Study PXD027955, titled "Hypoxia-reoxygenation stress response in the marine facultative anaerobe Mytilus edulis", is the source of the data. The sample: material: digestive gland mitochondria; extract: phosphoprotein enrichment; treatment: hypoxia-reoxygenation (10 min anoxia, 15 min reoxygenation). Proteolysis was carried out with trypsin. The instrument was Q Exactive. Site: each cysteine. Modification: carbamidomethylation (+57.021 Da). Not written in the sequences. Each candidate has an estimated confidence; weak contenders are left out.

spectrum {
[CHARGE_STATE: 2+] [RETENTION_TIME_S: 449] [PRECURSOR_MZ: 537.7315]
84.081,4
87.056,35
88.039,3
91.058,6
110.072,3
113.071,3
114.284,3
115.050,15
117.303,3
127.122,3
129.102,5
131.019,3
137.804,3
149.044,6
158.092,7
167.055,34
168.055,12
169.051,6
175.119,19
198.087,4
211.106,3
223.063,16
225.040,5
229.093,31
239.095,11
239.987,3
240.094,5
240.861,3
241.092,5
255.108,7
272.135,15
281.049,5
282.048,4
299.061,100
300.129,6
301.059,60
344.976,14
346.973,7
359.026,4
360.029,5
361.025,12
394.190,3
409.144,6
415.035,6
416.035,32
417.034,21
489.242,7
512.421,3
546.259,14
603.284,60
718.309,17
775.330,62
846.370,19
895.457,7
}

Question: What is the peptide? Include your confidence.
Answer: GGNAGDGGGAADR
Reliability: very strong

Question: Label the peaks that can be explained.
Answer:
m/z 175.12: y1 +R
m/z 489.24: y5
m/z 546.26: y6 +G
m/z 603.28: y7 +G
m/z 718.31: y8 +D
m/z 775.33: y9 +G
m/z 846.37: y10 +A
m/z 115.05: b2 +GG
m/z 229.09: b3 +N
m/z 300.13: b4 +A
m/z 158.09: y1-NH3
m/z 272.14: y2-H2O
m/z 87.06: a2
m/z 88.04: immonium D

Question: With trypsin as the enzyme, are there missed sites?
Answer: No.

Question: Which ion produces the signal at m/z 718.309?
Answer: For m/z 718.309, the assignment is y8: the last 8 residues (DGGGAADR), charge 1+.

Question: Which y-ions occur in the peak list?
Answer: y1, y5, y6, y7, y8, y9 and y10.